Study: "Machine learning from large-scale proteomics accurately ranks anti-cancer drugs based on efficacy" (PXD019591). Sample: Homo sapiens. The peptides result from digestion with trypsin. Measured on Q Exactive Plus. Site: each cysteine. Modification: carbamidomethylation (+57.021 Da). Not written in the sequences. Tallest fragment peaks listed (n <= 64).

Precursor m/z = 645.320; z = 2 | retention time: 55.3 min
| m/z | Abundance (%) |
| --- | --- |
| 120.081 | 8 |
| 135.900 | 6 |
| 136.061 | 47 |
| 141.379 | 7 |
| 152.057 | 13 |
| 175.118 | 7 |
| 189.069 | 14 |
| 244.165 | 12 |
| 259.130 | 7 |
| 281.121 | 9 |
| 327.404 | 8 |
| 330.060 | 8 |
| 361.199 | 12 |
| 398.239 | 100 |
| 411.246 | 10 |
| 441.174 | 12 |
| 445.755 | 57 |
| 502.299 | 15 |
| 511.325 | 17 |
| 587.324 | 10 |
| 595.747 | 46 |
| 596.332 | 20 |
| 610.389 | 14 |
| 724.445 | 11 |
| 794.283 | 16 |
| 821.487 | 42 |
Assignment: MGLS(ph)PNVLPGPK
Chance of being right: 0.99
Alternative assignments: none found
Calculated mass: 1288.6251 Da
Explained intensity: 57%
Protein match: Dachshund homolog 1 (DACH1, Q9UI36)
Location: 544-555
Peptide ends: one end was not made by the enzyme
Order not fixed by the main ion series: M1-G2, L3-S4, P5-N6, P9-G10, P11-K12
Peak annotations: 398.239: y4+ | 445.755: y9-H3PO4++ | 821.487: y8+ | 596.332: p-H3PO4++ | 511.325: y5+ | 502.299: y10-H3PO4++ | 610.389: y6+ | 189.069: b2+ | 244.165: y2+ | 411.246: y8++